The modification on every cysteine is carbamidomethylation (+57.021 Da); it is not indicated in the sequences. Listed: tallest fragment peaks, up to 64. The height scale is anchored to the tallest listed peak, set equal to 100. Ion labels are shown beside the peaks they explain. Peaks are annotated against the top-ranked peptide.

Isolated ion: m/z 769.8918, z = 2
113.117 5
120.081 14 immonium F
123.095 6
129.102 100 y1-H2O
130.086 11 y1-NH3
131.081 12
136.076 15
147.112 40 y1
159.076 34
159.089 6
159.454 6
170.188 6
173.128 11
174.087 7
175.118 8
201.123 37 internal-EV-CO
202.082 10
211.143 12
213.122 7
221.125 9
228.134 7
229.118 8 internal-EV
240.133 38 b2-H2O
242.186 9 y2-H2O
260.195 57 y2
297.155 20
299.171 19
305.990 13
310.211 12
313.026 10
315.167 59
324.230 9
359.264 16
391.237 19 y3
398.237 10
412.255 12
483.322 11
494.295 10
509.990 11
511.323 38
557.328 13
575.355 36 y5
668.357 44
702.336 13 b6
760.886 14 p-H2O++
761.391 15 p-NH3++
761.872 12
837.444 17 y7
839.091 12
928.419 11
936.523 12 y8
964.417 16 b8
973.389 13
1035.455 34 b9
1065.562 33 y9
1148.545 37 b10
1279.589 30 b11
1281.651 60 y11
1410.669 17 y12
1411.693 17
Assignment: KESEEVFDALMLK, confident, 99%
PTMs: none
Mass error: -0.5 ppm
Share of listed intensity explained: 56%
Backbone bonds with an ion: 10 of 12
From protein: Grainyhead-like protein 1 homolog (GRHL1, Q9NZI5)
Position in protein: 537-549

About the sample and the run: Species of origin: Homo sapiens. Protein cleavage by trypsin. MS2 fragmentation method: HCD.